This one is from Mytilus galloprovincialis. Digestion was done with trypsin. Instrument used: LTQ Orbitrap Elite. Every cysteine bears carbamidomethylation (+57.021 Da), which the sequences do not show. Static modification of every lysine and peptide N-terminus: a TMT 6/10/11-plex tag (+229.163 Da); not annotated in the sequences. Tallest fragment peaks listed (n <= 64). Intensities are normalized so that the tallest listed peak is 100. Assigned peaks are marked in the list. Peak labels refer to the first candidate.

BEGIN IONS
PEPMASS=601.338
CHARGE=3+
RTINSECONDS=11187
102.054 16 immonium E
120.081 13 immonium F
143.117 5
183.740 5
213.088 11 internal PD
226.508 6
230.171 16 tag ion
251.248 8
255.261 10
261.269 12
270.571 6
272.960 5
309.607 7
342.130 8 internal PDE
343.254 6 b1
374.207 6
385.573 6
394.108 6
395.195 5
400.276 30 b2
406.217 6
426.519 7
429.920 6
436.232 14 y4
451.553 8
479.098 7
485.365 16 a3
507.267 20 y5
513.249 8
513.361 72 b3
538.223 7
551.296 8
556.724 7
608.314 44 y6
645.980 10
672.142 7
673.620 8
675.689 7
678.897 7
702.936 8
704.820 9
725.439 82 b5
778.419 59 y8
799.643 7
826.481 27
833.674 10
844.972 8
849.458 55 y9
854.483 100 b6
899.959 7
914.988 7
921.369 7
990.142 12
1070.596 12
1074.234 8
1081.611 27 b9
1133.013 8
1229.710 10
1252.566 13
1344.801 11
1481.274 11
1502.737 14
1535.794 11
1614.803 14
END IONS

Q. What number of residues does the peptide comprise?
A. It contains 16 residues.

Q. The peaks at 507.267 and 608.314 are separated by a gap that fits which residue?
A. Gap 101.047: threonine (T), residue mass 101.048.

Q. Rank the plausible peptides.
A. LGLPDEVAGITAGFGR
Confidence: high, 99%

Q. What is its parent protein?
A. Uncharacterized protein (MGAL_10B007002, A0A8B6GFL2), residues 112 to 127.